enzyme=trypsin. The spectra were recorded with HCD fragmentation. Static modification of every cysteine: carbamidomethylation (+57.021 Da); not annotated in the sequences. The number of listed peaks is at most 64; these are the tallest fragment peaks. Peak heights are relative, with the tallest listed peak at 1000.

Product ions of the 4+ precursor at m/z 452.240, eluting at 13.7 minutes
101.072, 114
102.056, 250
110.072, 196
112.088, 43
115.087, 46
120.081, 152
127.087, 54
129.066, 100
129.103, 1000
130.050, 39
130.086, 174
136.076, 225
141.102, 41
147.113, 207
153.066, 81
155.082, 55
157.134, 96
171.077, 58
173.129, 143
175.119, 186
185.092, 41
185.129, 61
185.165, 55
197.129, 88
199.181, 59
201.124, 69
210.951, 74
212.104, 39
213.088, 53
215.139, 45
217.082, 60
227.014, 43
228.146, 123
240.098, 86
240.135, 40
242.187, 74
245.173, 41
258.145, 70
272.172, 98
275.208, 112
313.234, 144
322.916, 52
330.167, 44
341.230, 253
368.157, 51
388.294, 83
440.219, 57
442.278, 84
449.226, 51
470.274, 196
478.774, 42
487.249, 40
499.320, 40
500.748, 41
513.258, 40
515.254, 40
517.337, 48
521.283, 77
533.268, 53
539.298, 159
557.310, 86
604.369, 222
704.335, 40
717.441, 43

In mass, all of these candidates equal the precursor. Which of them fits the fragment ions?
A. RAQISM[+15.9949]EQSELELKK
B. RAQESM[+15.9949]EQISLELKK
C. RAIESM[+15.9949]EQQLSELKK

Select C (RAIESM[+15.9949]EQQLSELKK). b and y ions matched to peaks: 5 for A, 6 for B and 10 for C.

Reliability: confident, 99%
Peak annotations:
y1 147.113
y2 275.208
y3 388.294
y4 517.337
y5 604.369
b2 228.146
b3 341.230
b4 470.274
b5 557.310
b6 704.335
y1-H2O 129.103
y1-NH3 130.086
y4-H2O 499.320
y8-NH3 2+ 478.774
b5-H2O 539.298
a3 313.234
a4 442.278
internal IES 330.167
immonium Q 101.072
immonium E 102.056
immonium R-NH3 112.088